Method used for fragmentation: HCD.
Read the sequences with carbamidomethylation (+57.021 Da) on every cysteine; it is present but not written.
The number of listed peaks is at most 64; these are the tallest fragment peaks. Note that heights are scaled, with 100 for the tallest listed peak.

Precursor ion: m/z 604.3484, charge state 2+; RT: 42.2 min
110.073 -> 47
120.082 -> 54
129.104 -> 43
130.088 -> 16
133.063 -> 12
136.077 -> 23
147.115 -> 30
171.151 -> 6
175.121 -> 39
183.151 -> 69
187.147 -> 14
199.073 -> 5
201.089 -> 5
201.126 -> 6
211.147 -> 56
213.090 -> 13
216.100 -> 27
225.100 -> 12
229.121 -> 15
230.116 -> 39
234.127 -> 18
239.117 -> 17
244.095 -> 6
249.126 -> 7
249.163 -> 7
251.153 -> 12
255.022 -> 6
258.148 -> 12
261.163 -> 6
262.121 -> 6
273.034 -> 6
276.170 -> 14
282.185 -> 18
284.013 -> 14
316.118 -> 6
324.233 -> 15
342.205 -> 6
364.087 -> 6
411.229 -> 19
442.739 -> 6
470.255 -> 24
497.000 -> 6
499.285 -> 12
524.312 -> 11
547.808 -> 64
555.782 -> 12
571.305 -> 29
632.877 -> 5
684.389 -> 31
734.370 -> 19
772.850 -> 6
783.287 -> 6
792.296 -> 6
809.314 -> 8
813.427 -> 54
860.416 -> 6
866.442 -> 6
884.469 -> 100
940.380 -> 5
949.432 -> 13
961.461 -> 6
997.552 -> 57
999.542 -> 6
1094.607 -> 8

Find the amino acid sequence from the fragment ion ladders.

Precursor neutral mass is 1206.682 Da (m/z 604.3484, charge state 2+).

For the y series, read from the C-terminus and start from water plus a proton (19.018):
y1 175.121: +156.103 = R
y2 276.170: +101.049 = T
y4 470.255: +194.085 = a gap that fits G + H (order open)
y5 571.305: +101.050 = T
y6 684.389: +113.084 = L/I
y7 813.427: +129.038 = E
y8 884.469: +71.042 = A
y9 997.552: +113.083 = L/I
y10 1094.607: +97.055 = P
Going from the last y ion to the whole peptide (MH+): 113.08 = L/I

Starting from a proton (1.007), the b series reads from the N-terminus:
b2 211.147: +210.140 = a gap that fits L/I + P (order open)
b3 324.233: +113.086 = L/I
b5 524.312: +200.079 = a gap that fits A + E (order open)

Partial sequence: LPLAELT<gap 194.085>TR. L is written for L/I.

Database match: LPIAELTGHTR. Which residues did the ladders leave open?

194.085: GH, 194.080 by calculation
The whole peptide comes to 1206.672 Da, against 1206.682 measured.

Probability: 0.99
Fragment annotation: 884.469 [y8]; 183.151 [a2]; 547.808 [y10++]; 997.552 [y9]; 211.147 [b2]; 813.427 [y7]; 110.073 [H immonium]; 175.121 [y1]; 684.389 [y6]; 571.305 [y5]; 470.255 [y4]; 411.229 [PIAE internal]; 282.185 [PIA internal]; 239.117 [HT internal]; 324.233 [b3]; 276.170 [y2]; 499.285 [y9++]; 524.312 [b5]; 1094.607 [y10]; 442.739 [y8++]; 201.089 [AE internal]